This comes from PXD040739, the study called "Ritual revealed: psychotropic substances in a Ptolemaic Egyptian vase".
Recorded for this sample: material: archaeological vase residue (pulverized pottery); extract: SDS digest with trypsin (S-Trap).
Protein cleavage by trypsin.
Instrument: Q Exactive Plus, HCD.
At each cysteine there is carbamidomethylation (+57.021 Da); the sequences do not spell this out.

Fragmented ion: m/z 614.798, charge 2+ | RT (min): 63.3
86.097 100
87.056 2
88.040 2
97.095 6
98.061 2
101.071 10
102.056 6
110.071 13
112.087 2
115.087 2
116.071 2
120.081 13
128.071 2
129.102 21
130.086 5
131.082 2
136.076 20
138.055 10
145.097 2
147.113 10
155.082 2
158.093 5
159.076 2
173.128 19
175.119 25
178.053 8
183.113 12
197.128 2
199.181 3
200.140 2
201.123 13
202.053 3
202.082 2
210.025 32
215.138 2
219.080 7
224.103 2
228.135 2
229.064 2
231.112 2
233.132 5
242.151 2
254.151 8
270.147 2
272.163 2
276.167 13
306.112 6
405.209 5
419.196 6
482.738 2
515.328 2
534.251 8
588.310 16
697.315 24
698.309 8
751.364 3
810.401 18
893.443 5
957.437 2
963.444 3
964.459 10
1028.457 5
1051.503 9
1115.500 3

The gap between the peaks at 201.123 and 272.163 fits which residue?
The peaks are 71.040 apart, matching alanine (A) with residue mass 71.037.

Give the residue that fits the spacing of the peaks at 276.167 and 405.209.
The observed gap, 129.042, agrees with the residue mass of glutamate (E), 129.043.

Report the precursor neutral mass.
Taking the proton mass 1.00728 off the m/z and then multiplying by 2 gives 1227.581 Da.

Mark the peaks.
  175.119 y1
  276.167 y2
  405.209 y3
  534.251 y4
  697.315 y5
  810.401 y6
  957.437 y7
  1115.500 y9
  201.123 b2
  272.163 b3
  419.196 b4
  158.093 y1-NH3
  1051.503 y9-CH4SO
  183.113 b2-H2O
  254.151 b3-H2O
  173.128 a2
  131.082 int. SA-CO
  159.076 int. SA
  219.080 int. AM(ox)
  306.112 int. SAM(ox)
  86.097 immonium L/I
  102.056 immonium E
  112.087 immonium R-NH3
  136.076 immonium Y

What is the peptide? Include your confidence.
1. ISAM(ox)IYEETR, confident, 99%